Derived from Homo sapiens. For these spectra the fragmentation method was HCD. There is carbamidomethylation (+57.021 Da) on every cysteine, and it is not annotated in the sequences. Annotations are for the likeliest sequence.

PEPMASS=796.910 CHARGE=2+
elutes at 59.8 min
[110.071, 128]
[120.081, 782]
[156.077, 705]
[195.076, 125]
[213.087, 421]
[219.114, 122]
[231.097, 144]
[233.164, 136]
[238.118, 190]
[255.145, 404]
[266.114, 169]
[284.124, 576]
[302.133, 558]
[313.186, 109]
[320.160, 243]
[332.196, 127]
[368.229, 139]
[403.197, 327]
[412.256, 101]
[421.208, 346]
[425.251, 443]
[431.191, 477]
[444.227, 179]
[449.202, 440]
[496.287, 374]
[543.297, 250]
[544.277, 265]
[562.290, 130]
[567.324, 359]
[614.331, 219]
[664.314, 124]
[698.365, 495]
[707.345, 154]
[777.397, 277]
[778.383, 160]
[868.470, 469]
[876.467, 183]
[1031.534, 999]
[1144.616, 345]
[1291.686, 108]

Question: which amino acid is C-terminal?
Histidine, H.

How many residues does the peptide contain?
Residue count: 15.

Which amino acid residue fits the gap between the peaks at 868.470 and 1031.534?
The separation is 163.064, consistent with tyrosine (Y) at residue mass 163.063.

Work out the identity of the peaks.
| m/z | ion |
|---|---|
| 156.077 | y1 |
| 255.145 | y2 |
| 368.229 | y3 |
| 425.251 | y4 |
| 496.287 | y5 |
| 567.324 | y6 |
| 698.365 | y7 |
| 868.470 | y9 |
| 1031.534 | y10 |
| 1144.616 | y11 |
| 1291.686 | y12 |
| 231.097 | b2 |
| 302.133 | b3 |
| 449.202 | b4 |
| 562.290 | b5 |
| 213.087 | b2-18 |
| 284.124 | b3-18 |
| 431.191 | b4-18 |
| 544.277 | b5-18 |
| 707.345 | b6-18 |
| 778.383 | b7-18 |
| 421.208 | a4 |
| 219.114 | int AF |
| 313.186 | int AAGL |
| 320.160 | int TAF |
| 332.196 | int AFI |
| 110.071 | imm(H) |
| 120.081 | imm(F) |

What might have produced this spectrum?
ETAFIYAVMAAGLVH (confidence 99%)

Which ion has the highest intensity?
The signal at m/z 1031.534 is annotated y10: the last 10 residues (YAVMAAGLVH), charge 1+.